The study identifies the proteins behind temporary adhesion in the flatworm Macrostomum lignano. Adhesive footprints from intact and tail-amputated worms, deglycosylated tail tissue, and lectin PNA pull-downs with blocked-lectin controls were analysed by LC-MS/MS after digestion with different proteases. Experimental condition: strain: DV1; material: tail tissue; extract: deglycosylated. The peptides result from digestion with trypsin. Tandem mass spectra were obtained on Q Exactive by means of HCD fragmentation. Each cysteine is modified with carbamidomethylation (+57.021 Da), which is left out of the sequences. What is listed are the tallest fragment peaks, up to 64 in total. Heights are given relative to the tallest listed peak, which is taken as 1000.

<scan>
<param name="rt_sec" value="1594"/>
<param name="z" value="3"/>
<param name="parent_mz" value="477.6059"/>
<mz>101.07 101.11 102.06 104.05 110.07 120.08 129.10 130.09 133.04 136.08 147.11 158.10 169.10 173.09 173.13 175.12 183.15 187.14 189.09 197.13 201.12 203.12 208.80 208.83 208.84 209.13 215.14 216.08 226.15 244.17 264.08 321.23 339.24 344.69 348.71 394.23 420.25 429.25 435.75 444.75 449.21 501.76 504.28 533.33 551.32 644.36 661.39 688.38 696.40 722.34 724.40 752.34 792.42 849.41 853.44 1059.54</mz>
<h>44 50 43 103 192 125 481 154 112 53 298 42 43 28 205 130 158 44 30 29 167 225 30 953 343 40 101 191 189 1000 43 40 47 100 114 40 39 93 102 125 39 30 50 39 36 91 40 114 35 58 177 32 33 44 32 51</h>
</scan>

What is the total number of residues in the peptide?
The peptide has 13 residues.

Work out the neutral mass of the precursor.
M = (m/z − 1.00728) × 3 = 1429.796 Da.

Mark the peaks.
* 147.11 = y1 +K
* 244.17 = y2 +P
* 644.36 = y6
* 226.15 = b2 +KP
* 339.24 = b3 +L
* 551.32 = b5 +PD
* 688.38 = b6 +H
* 344.69 = b6(2+)
* 394.23 = b7(2+) +V
* 444.75 = b8(2+) +T
* 129.10 = y1-H2O
* 130.09 = y1-NH3
* 209.13 = b2-NH3
* 321.23 = b3-H2O
* 435.75 = b8-H2O(2+)
* 101.11 = a1
* 449.21 = int. PDHV
* 110.07 = imm H

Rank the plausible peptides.
  KPLPDHVTIADPK [0.99]

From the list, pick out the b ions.
b2, b3, b5, b6, b7 and b8.